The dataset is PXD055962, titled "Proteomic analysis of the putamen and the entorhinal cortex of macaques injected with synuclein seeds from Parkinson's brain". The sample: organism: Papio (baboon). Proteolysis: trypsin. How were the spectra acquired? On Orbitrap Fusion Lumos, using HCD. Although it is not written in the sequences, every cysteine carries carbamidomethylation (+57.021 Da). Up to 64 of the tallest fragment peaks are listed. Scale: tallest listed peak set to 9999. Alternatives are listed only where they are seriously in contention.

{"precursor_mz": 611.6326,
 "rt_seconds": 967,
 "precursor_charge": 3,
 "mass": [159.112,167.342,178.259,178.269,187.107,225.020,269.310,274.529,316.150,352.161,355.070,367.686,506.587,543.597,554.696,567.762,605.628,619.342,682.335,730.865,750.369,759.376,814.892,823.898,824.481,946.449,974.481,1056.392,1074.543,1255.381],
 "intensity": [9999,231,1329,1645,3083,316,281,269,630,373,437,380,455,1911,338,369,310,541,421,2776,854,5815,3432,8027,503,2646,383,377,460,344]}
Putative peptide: SVEGPSTTKPDDKEQSK
Probability correct: 99%
Next best: none close
Modified residues: none
Calculated monoisotopic mass: 1831.8800 Da
Error: -2.2 ppm
Matched intensity: 81%
Bond coverage: 8 of 16
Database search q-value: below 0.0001
From protein: Microtubule associated protein 6 (MAP6, A0A8I5NZJ8)
Observed mass: 1831.876 Da
Stretches of unproven order: S1-V2, S6-T8, P10-D11, K13-K17
What each peak is:
y5 619.342
y6++ 367.686
y8 946.449
y9 1074.543
y12++ 682.335
y13++ 730.865
y14++ 759.376
y14+++ 506.587
y15++ 823.898
b2 187.107
b3 316.150
y14-H2O++ 750.369
y15-H2O++ 814.892
a2 159.112
parent-H2O+++ 605.628